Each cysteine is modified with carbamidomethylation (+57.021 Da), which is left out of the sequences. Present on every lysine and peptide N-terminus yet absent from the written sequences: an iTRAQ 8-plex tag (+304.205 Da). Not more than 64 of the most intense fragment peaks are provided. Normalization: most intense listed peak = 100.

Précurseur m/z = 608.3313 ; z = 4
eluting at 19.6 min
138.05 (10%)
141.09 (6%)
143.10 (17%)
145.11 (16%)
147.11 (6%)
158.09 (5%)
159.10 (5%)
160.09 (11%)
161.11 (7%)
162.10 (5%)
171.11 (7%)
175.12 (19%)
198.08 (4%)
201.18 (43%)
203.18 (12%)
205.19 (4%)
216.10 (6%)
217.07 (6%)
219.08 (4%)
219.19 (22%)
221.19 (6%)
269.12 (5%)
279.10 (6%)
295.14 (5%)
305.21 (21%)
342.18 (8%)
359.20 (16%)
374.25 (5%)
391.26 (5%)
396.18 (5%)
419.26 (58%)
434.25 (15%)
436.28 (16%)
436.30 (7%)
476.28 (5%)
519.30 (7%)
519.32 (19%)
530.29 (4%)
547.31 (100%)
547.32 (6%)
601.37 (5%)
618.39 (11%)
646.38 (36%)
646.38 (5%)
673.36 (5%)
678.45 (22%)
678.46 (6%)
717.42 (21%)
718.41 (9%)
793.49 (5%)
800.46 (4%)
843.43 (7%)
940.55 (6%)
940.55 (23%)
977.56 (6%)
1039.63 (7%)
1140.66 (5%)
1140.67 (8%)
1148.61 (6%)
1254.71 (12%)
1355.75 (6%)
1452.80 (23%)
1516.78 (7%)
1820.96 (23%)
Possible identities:
1) NQVAM[+15.9949]NPTNTVFDAKR (0.99)
Formula: C90[13C]14H172N30[15N]2O32S
Theoretical neutral mass: 2429.2947 Da
Precursor error: +0.6 ppm
Share of listed intensity explained: 47%
Bond coverage: 13 of 15
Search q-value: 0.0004
From protein: Heat shock cognate 71 kDa protein (Hspa8, P63017)
Location: 57-72
Species: Mus musculus
Identified fragments: y1-NH3 = 158.09 | internal VA = 171.11 | y1 = 175.12 | internal TN = 216.10 | internal AM[+15.9949] = 219.08 | whole tag = 305.21 | a1 = 391.26 | b1 = 419.26 | a2 = 519.32 | b2-NH3 = 530.29 | b2 = 547.31 | a3 = 618.39 | b3 = 646.38 | y3 = 678.46 | b4 = 717.42 | y4 = 793.49 | b5-CH4SO = 800.46 | y5 = 940.55 | y6 = 1039.63 | y7 = 1140.67 | y8 = 1254.71 | y9 = 1355.75 | y10 = 1452.80

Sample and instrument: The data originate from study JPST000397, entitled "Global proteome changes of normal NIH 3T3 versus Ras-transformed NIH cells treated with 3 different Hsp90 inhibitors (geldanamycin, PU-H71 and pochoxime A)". The sample under study is from Mus musculus. Sample details: material: cultured fibroblast cells; time: 24 h treatment; medium: DMEM with 10% fetal bovine serum; mixed in run: normal NIH-3T3 and Ras-transformed NIH-3T3 cells treated with vehicle (DMSO), geldanamycin, PU-H71 or pochoxime A. Peptides were generated by digestion with trypsin. The mass spectrometer used for acquisition was TripleTOF 5600.